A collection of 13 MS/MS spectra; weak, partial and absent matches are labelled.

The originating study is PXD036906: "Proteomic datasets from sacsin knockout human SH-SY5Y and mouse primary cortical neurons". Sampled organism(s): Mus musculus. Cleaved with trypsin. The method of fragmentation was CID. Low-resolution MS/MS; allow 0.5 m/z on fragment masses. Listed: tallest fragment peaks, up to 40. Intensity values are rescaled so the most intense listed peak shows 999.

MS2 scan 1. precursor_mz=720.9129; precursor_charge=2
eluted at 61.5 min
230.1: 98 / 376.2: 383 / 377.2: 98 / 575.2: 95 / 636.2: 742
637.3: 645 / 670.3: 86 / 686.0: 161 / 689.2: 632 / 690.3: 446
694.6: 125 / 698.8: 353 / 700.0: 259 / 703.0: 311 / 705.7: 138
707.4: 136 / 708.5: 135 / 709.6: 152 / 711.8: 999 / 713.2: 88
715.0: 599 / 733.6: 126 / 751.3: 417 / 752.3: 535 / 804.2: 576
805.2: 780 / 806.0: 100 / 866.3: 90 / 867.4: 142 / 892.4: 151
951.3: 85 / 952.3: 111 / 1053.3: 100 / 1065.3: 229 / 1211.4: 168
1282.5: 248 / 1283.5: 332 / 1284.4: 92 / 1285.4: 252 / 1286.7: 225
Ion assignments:
y3	636.2
y4	751.3
y5	866.3
b5	689.2
b6	804.2
b7	951.3
y1 or y4(2+)	376.2
Best match: (+229.16)-GTSVDDFLK(+229.16) via the M+1 peak, tentative, 50%; alternatively (+229.16)-PTDFDFLK(+229.16), tentative, 45%
The fragments do not clearly separate these candidates.
Measured neutral mass: 1439.811 Da (M+1 peak)

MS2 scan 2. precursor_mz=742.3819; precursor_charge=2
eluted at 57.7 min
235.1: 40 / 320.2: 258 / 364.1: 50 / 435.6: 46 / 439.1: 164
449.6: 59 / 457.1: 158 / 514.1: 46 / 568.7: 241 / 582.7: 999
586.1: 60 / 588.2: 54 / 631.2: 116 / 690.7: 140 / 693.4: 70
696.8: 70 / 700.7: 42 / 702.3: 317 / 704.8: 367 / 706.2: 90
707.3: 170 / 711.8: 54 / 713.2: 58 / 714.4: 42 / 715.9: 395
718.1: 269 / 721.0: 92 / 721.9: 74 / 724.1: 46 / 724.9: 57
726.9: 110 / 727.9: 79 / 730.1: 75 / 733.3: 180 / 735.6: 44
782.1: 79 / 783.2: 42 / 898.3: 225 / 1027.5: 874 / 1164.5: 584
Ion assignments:
y3	320.2
y5	586.1
b4	588.2
b5	702.3
b7	898.3
b9	1164.5
b9(2+)	582.7
b10(2+)	631.2
b11(2+)	704.8
b3-H2O or y4-H2O	439.1
y4 or b3	457.1
y9 or b8	1027.5
p-H2O(2+)	733.3
Best match: (+229.16)-GVAMNPVEHPFG, confident, 99%
Modified residues: a TMT 6/10/11-plex tag on the N-terminus; Bonds covered: 6 of 11; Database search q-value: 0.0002; Measured neutral mass: 1482.749 Da

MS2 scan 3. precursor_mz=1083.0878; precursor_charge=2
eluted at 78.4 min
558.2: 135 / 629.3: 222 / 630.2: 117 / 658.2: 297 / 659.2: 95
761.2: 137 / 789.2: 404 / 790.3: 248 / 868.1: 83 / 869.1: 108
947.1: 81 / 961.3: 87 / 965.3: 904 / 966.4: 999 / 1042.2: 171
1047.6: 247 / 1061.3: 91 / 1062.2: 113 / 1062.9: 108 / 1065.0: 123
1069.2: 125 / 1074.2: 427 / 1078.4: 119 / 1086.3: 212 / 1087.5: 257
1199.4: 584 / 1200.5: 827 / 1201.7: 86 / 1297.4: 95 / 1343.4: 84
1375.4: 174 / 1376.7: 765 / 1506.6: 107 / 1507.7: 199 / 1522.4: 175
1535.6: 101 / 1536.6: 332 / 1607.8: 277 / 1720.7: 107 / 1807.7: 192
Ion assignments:
y6	658.2
y9	965.3
y10	1078.4
y13	1375.4
y14	1535.6
b3	558.2
b4	629.3
b5	789.2
b8	1086.3
b9	1199.4
b12	1506.6
y10-NH3	1061.3
b6-NH3	869.1
b8-NH3	1069.2
a5	761.2
y8 or b6-H2O	868.1
b4 iso1	630.2
y6 iso1	659.2
b5 iso1	790.3
Best match: (+229.16)-QSLAC(+57.02)PAELPPLPSGLER via the M+1 peak, fairly confident, 90%
Modified residues: a TMT 6/10/11-plex tag on the N-terminus and carbamidomethylation on C5; Bonds covered: 6 of 17; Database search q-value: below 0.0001; Measured neutral mass: 2164.161 Da (M+1 peak)

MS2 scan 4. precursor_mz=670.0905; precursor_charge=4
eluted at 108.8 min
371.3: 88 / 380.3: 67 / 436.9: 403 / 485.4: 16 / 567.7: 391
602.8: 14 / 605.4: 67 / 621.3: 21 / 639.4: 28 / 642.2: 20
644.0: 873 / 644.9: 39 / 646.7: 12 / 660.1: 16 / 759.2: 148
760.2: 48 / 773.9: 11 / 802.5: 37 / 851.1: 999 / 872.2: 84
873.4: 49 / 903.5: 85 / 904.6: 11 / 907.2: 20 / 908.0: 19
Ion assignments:
y16(2+)	903.5
b5	759.2
b6	872.2
b6(2+)	436.9
b4-H2O	642.2
b5 iso1	760.2
b6 iso1	873.4
Best match: (+229.16)-ETVTVLPGASFFSSDESFAM(+57.02)IR, doubtful, 30%
Measured neutral mass: 2676.333 Da

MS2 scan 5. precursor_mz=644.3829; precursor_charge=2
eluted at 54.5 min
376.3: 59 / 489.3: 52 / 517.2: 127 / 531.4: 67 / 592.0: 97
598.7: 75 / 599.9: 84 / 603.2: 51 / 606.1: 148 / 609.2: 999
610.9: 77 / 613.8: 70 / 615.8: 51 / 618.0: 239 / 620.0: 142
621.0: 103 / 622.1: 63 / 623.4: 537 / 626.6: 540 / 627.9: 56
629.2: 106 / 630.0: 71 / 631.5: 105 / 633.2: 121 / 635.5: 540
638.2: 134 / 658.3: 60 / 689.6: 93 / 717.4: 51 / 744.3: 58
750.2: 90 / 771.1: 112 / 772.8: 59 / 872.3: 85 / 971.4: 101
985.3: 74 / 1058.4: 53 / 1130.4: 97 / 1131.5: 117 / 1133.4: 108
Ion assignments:
y6	658.3
y7	771.1
y9	971.4
b3	517.2
b5	744.3
b6	872.3
b7	985.3
a2	376.3
a3	489.3
p-H2O(2+)	635.5
Best match: (+229.16)-SSILNQIAGR, leaning, 75%
Measured neutral mass: 1286.751 Da

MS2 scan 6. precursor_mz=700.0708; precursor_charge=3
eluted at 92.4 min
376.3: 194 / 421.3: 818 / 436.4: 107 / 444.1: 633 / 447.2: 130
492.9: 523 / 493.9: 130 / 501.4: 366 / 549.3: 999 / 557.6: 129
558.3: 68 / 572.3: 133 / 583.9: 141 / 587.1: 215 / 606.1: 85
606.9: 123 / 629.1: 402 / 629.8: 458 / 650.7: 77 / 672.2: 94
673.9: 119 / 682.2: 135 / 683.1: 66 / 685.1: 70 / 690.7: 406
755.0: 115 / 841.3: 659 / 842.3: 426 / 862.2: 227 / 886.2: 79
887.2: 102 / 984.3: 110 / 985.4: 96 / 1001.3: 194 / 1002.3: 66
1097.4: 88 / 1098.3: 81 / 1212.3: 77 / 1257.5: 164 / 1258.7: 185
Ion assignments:
y1	376.3
y3	572.3
y6	841.3
y6(2+)	421.3
y7	1001.3
y8(2+)	557.6
b7(2+)	436.4
b8(2+)	492.9
b9(2+)	549.3
b10	1257.5
b10(2+)	629.8
b15(2+)	862.2
b13-H2O(2+)	755.0
b3 or y7(2+)	501.4
b8 or y7-NH3	984.3
b9 or y8-NH3	1097.4
y6 iso1	842.3
y7 iso1	1002.3
Best match: (+229.16)-TVAEALGILC(+57.02)PN(+0.98)GPVK(+229.16), fairly confident, 85%
Modified residues: a TMT 6/10/11-plex tag on the N-terminus, carbamidomethylation on C10, deamidation on N12 and a TMT 6/10/11-plex tag on K16; Bonds covered: 6 of 15; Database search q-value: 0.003; Measured neutral mass: 2097.191 Da

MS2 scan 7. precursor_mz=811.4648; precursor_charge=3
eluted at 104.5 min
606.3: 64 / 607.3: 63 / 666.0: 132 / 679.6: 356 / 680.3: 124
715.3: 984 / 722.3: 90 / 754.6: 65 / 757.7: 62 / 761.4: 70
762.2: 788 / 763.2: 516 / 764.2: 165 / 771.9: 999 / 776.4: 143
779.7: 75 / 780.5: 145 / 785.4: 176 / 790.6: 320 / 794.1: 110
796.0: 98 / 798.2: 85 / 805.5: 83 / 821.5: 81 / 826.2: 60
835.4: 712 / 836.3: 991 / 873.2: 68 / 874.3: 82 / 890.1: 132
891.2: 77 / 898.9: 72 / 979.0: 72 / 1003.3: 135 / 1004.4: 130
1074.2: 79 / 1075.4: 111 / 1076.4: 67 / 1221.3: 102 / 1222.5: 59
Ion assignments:
y5	762.2
y6	890.1
y7	1003.3
y8	1074.2
y9(2+)	606.3
b9(2+)	679.6
b10(2+)	715.3
b11(2+)	771.9
b12(2+)	835.4
y6-NH3	873.2
b5-H2O	798.2
b12-H2O(2+)	826.2
y6 iso1	891.2
Best match: (+229.16)-LC(+57.02)LTVYQLHALQPTSTK(+229.16) via the M+1 peak, tentative, 60%
Measured neutral mass: 2431.373 Da (M+1 peak)

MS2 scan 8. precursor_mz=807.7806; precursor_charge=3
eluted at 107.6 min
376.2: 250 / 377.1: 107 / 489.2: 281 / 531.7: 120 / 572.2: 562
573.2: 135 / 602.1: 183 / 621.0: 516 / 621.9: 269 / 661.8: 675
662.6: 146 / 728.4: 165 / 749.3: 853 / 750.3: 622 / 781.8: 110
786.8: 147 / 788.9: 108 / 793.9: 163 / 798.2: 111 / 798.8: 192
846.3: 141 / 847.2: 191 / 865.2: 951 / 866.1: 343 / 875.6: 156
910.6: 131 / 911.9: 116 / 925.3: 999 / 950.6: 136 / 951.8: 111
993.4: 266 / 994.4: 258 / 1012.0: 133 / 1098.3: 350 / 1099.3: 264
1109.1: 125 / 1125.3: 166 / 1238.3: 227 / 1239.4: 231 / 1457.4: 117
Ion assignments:
y1	376.2
y3	572.2
y5	728.4
y8	1098.3
y13(2+)	865.2
b2	489.2
b7(2+)	531.7
b9(2+)	661.8
b12(2+)	847.2
b13(2+)	875.6
b14(2+)	925.3
y3 iso1	573.2
y8 iso1	1099.3
Best match: (+229.16)-C(+57.02)VTTFHSFLPLC(+57.02)GVPVK(+229.16) via the M+1 peak, confident, 99%
Modified residues: a TMT 6/10/11-plex tag on the N-terminus, carbamidomethylation on C1, carbamidomethylation on C12 and a TMT 6/10/11-plex tag on K17; Bonds covered: 8 of 16; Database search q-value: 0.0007; Measured neutral mass: 2420.320 Da (M+1 peak)

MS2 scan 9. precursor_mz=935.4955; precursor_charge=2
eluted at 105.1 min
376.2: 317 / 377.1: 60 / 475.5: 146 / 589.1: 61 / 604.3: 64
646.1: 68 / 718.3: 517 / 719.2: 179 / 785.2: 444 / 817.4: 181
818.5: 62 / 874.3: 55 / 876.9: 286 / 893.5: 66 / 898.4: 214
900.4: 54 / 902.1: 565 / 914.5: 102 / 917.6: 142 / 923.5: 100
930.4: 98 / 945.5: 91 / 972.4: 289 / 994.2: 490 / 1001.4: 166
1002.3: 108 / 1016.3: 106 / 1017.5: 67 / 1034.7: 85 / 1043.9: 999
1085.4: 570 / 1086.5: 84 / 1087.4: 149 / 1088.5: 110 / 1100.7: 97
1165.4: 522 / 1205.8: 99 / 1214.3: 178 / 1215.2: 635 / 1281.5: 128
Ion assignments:
y6	589.1
y8	785.2
y9	898.4
b4	646.1
b7	972.4
b8	1085.4
b10	1281.5
b8 iso1	1086.5
Best match: (+229.16)-MGLDPTQLPVGEN(+0.98)GIV, tentative, 55%
Measured neutral mass: 1868.976 Da

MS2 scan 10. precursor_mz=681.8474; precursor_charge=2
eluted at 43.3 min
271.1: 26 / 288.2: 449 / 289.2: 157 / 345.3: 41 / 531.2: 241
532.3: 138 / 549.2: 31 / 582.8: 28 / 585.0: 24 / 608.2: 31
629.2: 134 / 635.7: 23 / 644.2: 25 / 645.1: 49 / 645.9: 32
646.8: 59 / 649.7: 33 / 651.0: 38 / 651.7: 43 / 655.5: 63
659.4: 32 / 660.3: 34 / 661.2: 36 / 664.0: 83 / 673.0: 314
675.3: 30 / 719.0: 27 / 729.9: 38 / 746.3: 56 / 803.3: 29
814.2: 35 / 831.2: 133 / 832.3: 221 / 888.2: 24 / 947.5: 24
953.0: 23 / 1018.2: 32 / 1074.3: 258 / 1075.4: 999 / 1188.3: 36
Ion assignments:
y2	288.2
y6	661.2
y8	831.2
b1	345.3
b3	531.2
b9	1074.3
y2-NH3	271.1
y8-NH3	814.2
Best match: (+229.16)-DADIGSNGDIR via the M+1 peak, leaning, 80%; alternatively (+229.16)-DADIGSN(+0.98)GDIR, doubtful, 15%
The extra dalton could be deamidation or an isotope peak.
Measured neutral mass: 1361.680 Da (M+1 peak)

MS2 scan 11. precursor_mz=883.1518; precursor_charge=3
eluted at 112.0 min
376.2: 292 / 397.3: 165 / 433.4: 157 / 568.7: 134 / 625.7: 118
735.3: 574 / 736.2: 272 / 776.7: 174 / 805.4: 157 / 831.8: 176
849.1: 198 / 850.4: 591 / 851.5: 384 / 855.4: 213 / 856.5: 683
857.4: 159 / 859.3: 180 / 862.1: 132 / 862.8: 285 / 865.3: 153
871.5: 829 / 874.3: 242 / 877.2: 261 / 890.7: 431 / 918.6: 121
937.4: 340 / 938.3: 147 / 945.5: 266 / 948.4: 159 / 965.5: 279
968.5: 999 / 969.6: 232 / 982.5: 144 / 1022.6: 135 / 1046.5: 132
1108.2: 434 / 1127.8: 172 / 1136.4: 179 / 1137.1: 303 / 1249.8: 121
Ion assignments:
y1	376.2
y4	735.3
y5	850.4
y6	937.4
b6	855.4
b7	968.5
b10	1249.8
b10(2+)	625.7
b13(2+)	776.7
b14(2+)	805.4
b16-H2O(2+)	890.7
p-H2O(3+)	877.2
y4 iso1	736.2
y5 iso1	851.5
y6 iso1	938.3
b7 iso1	969.6
Best match: (+229.16)-IIQAAELPALDMGGTSDPYVK(+229.16), fairly confident, 90%
Modified residues: a TMT 6/10/11-plex tag on the N-terminus and a TMT 6/10/11-plex tag on K21; Bonds covered: 9 of 20; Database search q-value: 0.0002; Measured neutral mass: 2646.434 Da

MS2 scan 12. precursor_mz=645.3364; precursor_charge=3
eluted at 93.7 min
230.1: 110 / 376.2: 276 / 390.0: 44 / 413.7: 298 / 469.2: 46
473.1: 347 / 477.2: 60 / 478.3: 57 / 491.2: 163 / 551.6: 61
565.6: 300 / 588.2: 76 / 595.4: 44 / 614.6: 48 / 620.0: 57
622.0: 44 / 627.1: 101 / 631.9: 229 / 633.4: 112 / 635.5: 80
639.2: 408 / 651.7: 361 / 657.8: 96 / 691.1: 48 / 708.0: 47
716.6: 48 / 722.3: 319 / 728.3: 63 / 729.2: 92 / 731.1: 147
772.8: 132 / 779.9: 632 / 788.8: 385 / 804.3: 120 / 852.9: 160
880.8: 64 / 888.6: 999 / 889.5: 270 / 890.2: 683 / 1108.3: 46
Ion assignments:
y1	376.2
y2	491.2
y4	691.1
y5	804.3
y8(2+)	595.4
y9(2+)	651.7
y10(2+)	716.6
y11(2+)	772.8
b1	390.0
b7(2+)	565.6
b9(2+)	657.8
b10(2+)	722.3
b11(2+)	779.9
y2-H2O	473.1
y6-H2O(2+)	469.2
p-H2O(3+)	639.2
Best match: (+229.16)-C(+57.02)LELFSELAEDK(+229.16), carrying a sodium ion in place of a proton (+21.982 Da) at an undetermined site, fairly confident, 90%
Measured neutral mass: 1932.987 Da

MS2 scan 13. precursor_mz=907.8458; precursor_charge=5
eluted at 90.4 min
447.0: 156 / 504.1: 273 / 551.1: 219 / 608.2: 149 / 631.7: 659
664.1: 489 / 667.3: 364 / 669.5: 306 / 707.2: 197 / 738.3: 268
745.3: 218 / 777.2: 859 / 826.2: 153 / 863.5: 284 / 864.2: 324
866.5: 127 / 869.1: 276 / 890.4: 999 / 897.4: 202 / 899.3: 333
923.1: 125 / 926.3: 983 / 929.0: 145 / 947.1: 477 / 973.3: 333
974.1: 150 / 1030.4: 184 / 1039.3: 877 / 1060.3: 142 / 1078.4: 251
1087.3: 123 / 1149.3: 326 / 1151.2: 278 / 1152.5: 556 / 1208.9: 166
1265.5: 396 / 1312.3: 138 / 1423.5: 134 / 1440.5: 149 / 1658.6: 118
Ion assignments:
y12	1440.5
y16(2+)	923.1
y17(2+)	973.3
y18(2+)	1030.4
y19(2+)	1087.3
y21(2+)	1151.2
y22(2+)	1208.9
y23(2+)	1265.5
b16(2+)	947.1
b18(2+)	1060.3
b22(3+)	826.2
b23(3+)	864.2
y12-NH3	1423.5
y7 or y15(2+)	866.5
Best match: (+229.16)-AAAHAFESNDHELAQAIIDGANITLPHGALTEC(+57.02)YDELGNR via the M+1 peak, fairly confident, 85%
Modified residues: a TMT 6/10/11-plex tag on the N-terminus and carbamidomethylation on C33; Bonds covered: 9 of 39; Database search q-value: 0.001; Measured neutral mass: 4534.193 Da (M+1 peak)